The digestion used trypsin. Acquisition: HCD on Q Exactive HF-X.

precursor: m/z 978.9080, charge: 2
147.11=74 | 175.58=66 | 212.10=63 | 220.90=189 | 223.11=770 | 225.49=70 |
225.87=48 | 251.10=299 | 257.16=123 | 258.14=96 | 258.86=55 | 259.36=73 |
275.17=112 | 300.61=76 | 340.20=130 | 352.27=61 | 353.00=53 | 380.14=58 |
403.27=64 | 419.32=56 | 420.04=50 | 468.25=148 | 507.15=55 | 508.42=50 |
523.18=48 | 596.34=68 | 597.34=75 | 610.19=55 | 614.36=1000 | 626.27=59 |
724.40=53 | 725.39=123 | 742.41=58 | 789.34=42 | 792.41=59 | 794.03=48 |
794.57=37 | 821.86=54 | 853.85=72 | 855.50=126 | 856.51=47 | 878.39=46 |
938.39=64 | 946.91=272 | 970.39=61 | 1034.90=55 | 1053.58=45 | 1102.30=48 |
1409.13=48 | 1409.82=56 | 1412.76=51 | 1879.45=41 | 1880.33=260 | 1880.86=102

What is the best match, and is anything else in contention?
SYEDDDDM[+15.9949]DLQPNKQK, high

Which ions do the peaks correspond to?
614.36: y5
223.11: a2
251.10: b2
340.20: internal-PNK
855.50: y7
725.39: y6-NH3
257.16: y2-H2O
275.17: y2
258.14: y2-NH3
597.34: y5-NH3
147.11: y1
853.85: y14^2
403.27: y3
212.10: internal-PN
970.39: p-NH3^2
742.41: y6
380.14: b3
610.19: b5
821.86: y14-CH4SO^2
1102.30: b9
789.34: y13^2

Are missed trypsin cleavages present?
1 altogether: after K14.

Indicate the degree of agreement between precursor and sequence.
Error -2.1 ppm vs. calculated m/z 978.9100.